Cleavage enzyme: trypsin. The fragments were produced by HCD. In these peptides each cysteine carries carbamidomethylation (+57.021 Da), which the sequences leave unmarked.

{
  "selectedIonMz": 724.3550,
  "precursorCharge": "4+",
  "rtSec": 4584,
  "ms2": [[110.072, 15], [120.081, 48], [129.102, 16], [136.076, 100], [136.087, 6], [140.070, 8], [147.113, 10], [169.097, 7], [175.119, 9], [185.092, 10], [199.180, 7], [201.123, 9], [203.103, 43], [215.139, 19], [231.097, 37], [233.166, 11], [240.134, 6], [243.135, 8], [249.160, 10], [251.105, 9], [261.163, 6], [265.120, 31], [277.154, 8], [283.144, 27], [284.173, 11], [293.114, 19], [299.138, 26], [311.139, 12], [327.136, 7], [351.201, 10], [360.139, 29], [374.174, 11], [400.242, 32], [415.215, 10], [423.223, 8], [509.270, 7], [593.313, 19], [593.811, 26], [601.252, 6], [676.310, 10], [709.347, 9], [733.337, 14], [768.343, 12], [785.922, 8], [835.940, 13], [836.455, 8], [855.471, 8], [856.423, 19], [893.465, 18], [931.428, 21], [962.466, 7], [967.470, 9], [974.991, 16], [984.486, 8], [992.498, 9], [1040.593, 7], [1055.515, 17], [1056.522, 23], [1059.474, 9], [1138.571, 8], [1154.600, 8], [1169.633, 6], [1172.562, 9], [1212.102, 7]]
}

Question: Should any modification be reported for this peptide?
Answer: No, there is none to report.

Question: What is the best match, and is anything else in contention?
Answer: TEEIFYYYDTNTGKEGKLDIVMHK
How sure: 99%

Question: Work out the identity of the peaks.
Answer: 147.11 -> y1 | 284.17 -> y2 | 415.22 -> y3 | 855.47 -> y7 | 1040.59 -> y9 | 1169.63 -> y10 | 835.94 -> y15(2+) | 893.47 -> y16(2+) | 974.99 -> y17(2+) | 1056.52 -> y18(2+) | 231.10 -> b2 | 360.14 -> b3 | 129.10 -> y1-H2O | 203.10 -> a2 | 215.14 -> int(EI-CO) | 243.14 -> int(EI) | 283.14 -> int(FY-CO) | 299.14 -> int(YY-CO) | 311.14 -> int(FY) | 327.14 -> int(YY) | 110.07 -> immonium H | 120.08 -> immonium F | 136.08 -> immonium Y

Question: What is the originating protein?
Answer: Olfactomedin-4 (OLFM4, Q6UX06), residues 450 to 473.